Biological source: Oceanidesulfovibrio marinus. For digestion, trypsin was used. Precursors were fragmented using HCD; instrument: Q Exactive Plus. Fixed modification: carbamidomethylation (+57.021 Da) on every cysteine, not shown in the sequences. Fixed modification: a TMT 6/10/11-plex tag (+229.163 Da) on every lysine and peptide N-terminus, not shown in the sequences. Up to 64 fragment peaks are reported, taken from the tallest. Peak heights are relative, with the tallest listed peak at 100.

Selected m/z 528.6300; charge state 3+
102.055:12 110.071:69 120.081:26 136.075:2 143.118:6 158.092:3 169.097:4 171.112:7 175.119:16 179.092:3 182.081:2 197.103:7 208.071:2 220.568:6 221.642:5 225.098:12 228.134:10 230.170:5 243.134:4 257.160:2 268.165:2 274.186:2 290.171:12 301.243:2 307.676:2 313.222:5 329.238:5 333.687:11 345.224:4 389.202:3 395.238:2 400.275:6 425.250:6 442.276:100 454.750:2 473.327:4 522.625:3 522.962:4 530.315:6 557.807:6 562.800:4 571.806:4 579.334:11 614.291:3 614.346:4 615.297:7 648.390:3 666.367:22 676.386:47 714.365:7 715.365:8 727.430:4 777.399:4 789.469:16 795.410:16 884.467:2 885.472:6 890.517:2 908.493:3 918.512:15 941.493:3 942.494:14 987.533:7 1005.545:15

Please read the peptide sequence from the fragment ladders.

The 3+ precursor at m/z 528.6300 corresponds to a neutral mass of 1582.868 Da.

y series, reading in from the C-terminus, initial value water plus a proton (19.018):
y1 175.119: +156.101 = R
y2 274.186: +99.067 = V
y3 345.224: +71.038 = A
y4 442.276: +97.052 = P
y5 579.334: +137.058 = H
y6 666.367: +87.033 = S
y7 795.410: +129.043 = E
y8 908.493: +113.083 = L/I
From the last y ion up to MH+: 675.38 = unidentified residues

b ladder (N-terminus first), start = proton (1.007):
b1 329.238: +328.231 = V with the terminal +229.16
b2 400.275: +71.037 = A
b4 676.386: +276.111 = perhaps E + F (order unknown)
b5 789.469: +113.083 = L/I
b6 918.512: +129.043 = E
b7 1005.545: +87.033 = S

What the steps support is VA(276.111 Da)LESHPAVR; they leave the rest open. L is written for L/I.

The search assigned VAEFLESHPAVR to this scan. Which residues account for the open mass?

276.111 Da is EF, whose residues add up to 276.111.
Total: 1582.867 Da calculated, 1582.868 Da from the precursor.

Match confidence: 0.99
Peak assignments:
442.276  y4
110.071  Imm-H
676.386  b4
120.081  Imm-F
666.367  y6
789.469  b5
175.119  y1
795.410  y7
918.512  b6
1005.545  b7
225.098  SH internal
290.171  y5²⁺
102.055  Imm-E
579.334  y5
333.687  y6²⁺
197.103  SH-CO internal
987.533  b7-H2O
171.112  AV internal
425.250  y4-NH3
143.118  AV-CO internal
400.275  b2
329.238  b1
230.170  cleaved tag
221.642  y4²⁺
345.224  y3
522.962  precursor-H2O³⁺ isotope
571.806  b8²⁺
777.399  y7-H2O
243.134  LE internal
169.097  PA internal
562.800  b8-H2O²⁺
522.625  precursor-H2O³⁺
648.390  a4
389.202  y7-H2O²⁺
908.493  y8
158.092  y1-NH3
301.243  a1
257.160  y2-NH3
274.186  y2
890.517  a6
454.750  y8²⁺
268.165  PAV internal